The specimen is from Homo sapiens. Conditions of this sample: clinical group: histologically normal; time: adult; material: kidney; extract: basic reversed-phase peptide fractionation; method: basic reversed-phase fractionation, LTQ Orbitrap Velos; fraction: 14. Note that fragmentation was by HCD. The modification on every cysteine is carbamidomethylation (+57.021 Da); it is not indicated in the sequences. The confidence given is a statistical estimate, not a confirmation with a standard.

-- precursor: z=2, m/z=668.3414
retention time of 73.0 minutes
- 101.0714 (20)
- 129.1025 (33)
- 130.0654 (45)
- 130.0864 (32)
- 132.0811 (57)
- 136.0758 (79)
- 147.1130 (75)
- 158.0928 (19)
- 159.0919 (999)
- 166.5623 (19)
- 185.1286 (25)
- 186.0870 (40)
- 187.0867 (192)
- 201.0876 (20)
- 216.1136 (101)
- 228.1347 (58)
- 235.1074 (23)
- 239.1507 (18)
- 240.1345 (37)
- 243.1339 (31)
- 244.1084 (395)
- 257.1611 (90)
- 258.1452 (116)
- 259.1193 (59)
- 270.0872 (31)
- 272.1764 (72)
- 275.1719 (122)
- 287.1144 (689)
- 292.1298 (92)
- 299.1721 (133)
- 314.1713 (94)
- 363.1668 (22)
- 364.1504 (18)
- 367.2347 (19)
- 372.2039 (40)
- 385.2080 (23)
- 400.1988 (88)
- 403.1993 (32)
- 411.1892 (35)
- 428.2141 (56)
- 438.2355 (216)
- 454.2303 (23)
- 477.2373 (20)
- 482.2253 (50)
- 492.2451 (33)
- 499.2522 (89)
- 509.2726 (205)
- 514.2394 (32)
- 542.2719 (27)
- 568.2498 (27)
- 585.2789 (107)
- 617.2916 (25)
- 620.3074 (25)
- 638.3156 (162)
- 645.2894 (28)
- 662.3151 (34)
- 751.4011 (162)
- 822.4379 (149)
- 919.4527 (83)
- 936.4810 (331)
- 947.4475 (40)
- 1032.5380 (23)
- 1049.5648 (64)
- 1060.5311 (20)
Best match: (carb)-GWINALEAYQK (confidence 99%)
Modifications: carbamylation on the N-terminus | Precursor error: +4.7 ppm | Explained intensity: 77% | Cleavages seen: 9 of 10 | Source protein: Cytosolic non-specific dipeptidase (CNDP2, Q96KP4) | Protein's organism: Homo sapiens | Observed mass: 1334.668 Da | Order taken from the database: G1-W2
Fragment matches: [(101.0714, "immonium Q"), (129.1025, "y(1)-18"), (130.0864, "y(1)-17"), (136.0758, "immonium Y"), (147.1130, "y(1)"), (158.0928, "int(NA-28)"), (159.0919, "immonium W"), (185.1286, "int(AL)"), (186.0870, "int(NA)"), (201.0876, "int(EA)"), (228.1347, "int(IN)"), (235.1074, "int(AY)"), (243.1339, "int(LE)"), (257.1611, "y(2)-18"), (258.1452, "y(2)-17"), (259.1193, "a(2)"), (275.1719, "y(2)"), (287.1144, "b(2)"), (292.1298, "int(YQ)"), (299.1721, "int(INA)"), (314.1713, "int(ALE)"), (363.1668, "int(AYQ)"), (364.1504, "int(EAY)"), (372.2039, "a(3)"), (385.2080, "int(ALEA)"), (400.1988, "b(3)"), (428.2141, "int(NALE)"), (438.2355, "y(3)"), (477.2373, "int(LEAY)"), (492.2451, "y(4)-17"), (509.2726, "y(4)"), (514.2394, "b(4)"), (568.2498, "b(5)-17"), (585.2789, "b(5)"), (620.3074, "y(5)-18"), (638.3156, "y(5)"), (751.4011, "y(6)"), (822.4379, "y(7)"), (919.4527, "y(8)-17"), (936.4810, "y(8)"), (1032.5380, "y(9)-17"), (1049.5648, "y(9)")]